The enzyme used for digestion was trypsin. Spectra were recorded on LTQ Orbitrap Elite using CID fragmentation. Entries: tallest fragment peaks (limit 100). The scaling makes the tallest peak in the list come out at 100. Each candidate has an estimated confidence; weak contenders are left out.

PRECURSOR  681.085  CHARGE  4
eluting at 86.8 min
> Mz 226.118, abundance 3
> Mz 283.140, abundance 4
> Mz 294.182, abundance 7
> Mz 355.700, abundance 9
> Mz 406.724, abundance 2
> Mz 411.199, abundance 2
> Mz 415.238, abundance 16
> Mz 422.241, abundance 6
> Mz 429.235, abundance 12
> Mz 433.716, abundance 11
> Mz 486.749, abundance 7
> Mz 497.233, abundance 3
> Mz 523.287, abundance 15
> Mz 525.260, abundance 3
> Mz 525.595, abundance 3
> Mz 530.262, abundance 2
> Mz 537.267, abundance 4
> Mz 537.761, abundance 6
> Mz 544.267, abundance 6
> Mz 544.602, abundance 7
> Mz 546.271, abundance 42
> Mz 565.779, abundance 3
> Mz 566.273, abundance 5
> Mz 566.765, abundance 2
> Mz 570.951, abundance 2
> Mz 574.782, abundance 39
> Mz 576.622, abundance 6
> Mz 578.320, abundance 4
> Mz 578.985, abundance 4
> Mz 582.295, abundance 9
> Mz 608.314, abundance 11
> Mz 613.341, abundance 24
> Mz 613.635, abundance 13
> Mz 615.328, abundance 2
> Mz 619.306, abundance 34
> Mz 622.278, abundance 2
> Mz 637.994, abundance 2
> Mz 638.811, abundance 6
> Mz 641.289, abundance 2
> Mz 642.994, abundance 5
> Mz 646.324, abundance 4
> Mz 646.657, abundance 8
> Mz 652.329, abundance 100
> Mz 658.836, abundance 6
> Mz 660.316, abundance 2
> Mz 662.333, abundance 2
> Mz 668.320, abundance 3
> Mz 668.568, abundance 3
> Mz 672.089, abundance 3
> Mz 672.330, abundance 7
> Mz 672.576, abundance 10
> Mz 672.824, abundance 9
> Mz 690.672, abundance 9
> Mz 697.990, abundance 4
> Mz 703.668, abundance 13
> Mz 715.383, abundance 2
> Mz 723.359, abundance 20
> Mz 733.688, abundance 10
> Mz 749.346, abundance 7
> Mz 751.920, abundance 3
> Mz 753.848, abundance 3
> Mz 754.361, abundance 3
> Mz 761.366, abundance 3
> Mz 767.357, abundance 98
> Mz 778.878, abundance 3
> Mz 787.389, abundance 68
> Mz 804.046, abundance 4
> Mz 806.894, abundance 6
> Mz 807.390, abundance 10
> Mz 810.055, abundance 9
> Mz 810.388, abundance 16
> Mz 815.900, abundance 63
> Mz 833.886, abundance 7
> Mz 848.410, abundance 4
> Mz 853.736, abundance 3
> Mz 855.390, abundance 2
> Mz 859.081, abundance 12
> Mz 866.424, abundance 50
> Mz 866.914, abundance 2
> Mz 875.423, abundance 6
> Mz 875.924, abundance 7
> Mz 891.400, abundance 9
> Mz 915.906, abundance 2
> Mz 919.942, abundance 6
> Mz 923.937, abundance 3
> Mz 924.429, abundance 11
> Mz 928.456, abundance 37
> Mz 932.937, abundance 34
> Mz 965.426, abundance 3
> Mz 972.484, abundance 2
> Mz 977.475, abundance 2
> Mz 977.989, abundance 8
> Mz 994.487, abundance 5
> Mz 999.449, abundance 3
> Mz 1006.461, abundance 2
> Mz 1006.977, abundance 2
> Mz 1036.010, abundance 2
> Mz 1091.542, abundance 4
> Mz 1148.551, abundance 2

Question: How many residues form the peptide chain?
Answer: It contains 24 residues.

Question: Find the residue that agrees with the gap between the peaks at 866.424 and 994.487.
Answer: Subtraction gives 128.063, which matches the residue mass of glutamine (Q) (128.059).

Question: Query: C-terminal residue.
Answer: Lysine (K)

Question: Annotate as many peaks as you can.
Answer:
y2	294.182
y3	422.241
y4	523.287
y5	652.329
y6	767.357
y7	866.424
y7++	433.716
y8	994.487
y9	1091.542
y9++	546.271
y10	1148.551
y10++	574.782
y11++	638.811
y15++	875.423
y16++	932.937
y17++	1006.461
y18+++	703.668
b6	613.341
b7++	355.700
b8++	429.235
b9	972.484
b9++	486.749
b10++	530.262
b11++	608.314
b12++	658.836
b13++	723.359
b14++	787.389
b14+++	525.260
b15++	815.900
b15+++	544.267
b16+++	576.622
b17++	928.456
b17+++	619.306
b18++	977.989
b19+++	690.672
b20+++	733.688
b22+++	810.055
b23+++	859.081
y6-H2O	749.346
y7-H2O	848.410
y9-H2O++	537.267
y9-NH3++	537.761
y10-H2O++	565.779
y10-NH3++	566.273
y15-NH3++	866.914
y16-H2O++	923.937
y16-NH3++	924.429
b14-NH3++	778.878
b15-H2O++	806.894
b15-NH3++	807.390
b17-NH3++	919.942
int. PQ	226.118
int. QGP	283.140
int. QGPQ	411.199
b14+++ M+1	525.595
b15+++ M+1	544.602
b22+++ M+1	810.388
y15++ M+1	875.924

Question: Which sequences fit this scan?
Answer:
- SRVVGNPFDSRTEQGPQVDETQFK (99%)

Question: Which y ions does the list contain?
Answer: y2, y3, y4, y5, y6, y7, y8, y9, y10, y11, y15, y16, y17 and y18.